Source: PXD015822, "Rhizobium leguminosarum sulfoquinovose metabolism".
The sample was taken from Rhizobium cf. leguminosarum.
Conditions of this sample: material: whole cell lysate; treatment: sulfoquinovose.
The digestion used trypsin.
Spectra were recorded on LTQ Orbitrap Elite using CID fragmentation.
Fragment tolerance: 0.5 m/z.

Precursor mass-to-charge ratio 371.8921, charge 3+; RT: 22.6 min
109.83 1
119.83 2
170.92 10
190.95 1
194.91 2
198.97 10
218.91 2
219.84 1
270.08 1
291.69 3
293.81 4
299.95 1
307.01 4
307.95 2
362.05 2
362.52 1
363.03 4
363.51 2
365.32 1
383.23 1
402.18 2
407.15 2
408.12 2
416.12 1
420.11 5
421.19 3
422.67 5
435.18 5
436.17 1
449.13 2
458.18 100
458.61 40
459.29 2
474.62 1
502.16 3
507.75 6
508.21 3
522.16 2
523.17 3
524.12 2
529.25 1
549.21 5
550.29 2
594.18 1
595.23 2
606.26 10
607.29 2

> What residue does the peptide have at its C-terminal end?
The residue is arginine (R).

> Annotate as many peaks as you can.
a_2 at 170.92 | b_2 at 198.97 | y_7++ at 422.67 | y_8++ at 458.18 | y_4 at 502.16 | y_9++ at 507.75

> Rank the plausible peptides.
* VVALTKPTER 99%

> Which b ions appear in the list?
b2.

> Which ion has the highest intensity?
For m/z 458.18, the assignment is y_8++: the last 8 residues (ALTKPTER), charge 2+.

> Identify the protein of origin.
ADP/GDP-polyphosphate phosphotransferase (A4U53_37765, A0A179C0F6, Rhizobium leguminosarum), residues 108 to 117 (other genes whose proteins hold it: 5).